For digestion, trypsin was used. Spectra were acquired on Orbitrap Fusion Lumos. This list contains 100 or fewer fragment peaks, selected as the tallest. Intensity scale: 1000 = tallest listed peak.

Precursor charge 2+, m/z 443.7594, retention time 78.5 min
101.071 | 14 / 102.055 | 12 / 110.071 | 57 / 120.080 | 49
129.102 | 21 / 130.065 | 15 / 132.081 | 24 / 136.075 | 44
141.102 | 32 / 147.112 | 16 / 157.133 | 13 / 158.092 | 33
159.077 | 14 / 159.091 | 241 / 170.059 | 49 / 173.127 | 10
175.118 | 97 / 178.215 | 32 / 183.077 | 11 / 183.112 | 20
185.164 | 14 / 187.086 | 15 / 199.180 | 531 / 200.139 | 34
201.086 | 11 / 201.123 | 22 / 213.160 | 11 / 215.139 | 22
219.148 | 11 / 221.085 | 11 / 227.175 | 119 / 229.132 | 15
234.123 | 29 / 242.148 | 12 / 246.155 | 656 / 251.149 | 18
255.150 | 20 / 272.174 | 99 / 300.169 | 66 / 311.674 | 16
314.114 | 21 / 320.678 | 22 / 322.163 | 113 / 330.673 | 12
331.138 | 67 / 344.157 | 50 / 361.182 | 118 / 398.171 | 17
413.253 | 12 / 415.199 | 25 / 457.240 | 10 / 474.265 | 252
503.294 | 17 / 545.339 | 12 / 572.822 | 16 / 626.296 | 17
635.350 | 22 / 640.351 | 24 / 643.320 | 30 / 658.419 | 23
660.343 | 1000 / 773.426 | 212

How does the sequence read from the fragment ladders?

Charge 2+ and m/z 443.7594 put the neutral mass of the precursor at 885.504 Da.

Series: y; read from: C-terminus; start: water plus a proton (19.018):
y1 175.118: +156.100 = R
y2 246.155: +71.037 = A
y3 361.182: +115.027 = D
y4 474.265: +113.083 = L/I
y5 660.343: +186.078 = W
y6 773.426: +113.083 = L/I
Step from the final y ion to the whole peptide (MH+): 113.09 = L/I

b series (read from the N-terminus; start 1.007, a proton):
b2 227.175: +226.168 = a gap consistent with L/I + L/I
b3 413.253: +186.078 = W

Match = ILWIDAR, mass (calc.) = 885.507 Da. The masses do not tell L from I, so that choice is not read from the ladders.

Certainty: 99%
Peak annotations: 158.092 y1-NH3; 159.091 imm W; 175.118 y1; 199.180 a2; 227.175 b2; 246.155 y2; 272.174 int. LW-CO; 300.169 int. LW; 322.163 y5-NH3²⁺; 330.673 y5²⁺; 344.157 y3-NH3; 361.182 y3; 413.253 b3; 415.199 int. WID; 457.240 y4-NH3; 474.265 y4; 643.320 y5-NH3; 660.343 y5; 773.426 y6